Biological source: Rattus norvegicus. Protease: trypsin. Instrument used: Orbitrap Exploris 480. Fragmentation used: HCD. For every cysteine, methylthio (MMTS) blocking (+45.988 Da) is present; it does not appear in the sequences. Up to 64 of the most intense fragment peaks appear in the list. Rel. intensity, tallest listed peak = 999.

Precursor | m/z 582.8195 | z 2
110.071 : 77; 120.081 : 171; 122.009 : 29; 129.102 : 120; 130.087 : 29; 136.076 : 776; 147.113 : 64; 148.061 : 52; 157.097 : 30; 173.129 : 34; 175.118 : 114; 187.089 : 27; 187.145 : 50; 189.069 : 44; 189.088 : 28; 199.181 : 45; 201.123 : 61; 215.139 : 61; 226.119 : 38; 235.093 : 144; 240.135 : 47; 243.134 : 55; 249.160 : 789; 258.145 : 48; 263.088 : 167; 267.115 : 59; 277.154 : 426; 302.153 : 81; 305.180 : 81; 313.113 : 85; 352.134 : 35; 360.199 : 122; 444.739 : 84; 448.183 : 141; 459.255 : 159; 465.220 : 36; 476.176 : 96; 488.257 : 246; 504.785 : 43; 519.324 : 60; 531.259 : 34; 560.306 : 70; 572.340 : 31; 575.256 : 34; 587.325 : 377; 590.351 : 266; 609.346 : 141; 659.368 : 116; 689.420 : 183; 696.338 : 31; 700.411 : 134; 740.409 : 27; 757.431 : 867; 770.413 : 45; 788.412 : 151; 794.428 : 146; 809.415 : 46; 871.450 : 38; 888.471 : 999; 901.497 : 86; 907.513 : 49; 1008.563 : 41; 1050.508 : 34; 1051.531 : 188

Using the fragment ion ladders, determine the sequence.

From precursor m/z 582.8195 and charge 2+, the neutral mass comes to 1163.624 Da.

We read the y series from the C-terminus, starting from water plus a proton (19.018):
y1 175.118: +156.100 = R
y3 360.199: +185.081 = possibly A + N, or G + Q (order not shown)
y4 488.257: +128.058 = Q
y5 587.325: +99.068 = V
y6 700.411: +113.086 = L/I
y7 757.431: +57.020 = G
y8 888.471: +131.040 = M
y9 1051.531: +163.060 = Y
What remains between the final y ion and the whole peptide (MH+)? 113.10 = L/I

b series, reading in from the N-terminus, initial value a proton (1.007):
b2 277.154: +276.147 = possibly L/I + Y (order not shown)
b4 465.220: +188.066 = possibly G + M, or S + T (order not shown)

From these steps alone: LYMGLVQ{185.081}R. Read L as L or I.

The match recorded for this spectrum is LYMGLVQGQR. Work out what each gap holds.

185.081 = GQ (calculated 185.080)
The peptide's calculated mass is 1163.612 Da.

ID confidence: high
Fragment ions: {"888.471": "y8", "757.431": "y7", "249.160": "a2", "136.076": "Imm-Y", "277.154": "b2", "587.325": "y5", "488.257": "y4", "1051.531": "y9", "700.411": "y6", "360.199": "y3", "175.118": "y1", "444.739": "y8²⁺", "302.153": "int MGL", "189.069": "int MG", "871.450": "y8-NH3", "465.220": "b4", "352.134": "int YMG", "740.409": "y7-NH3"}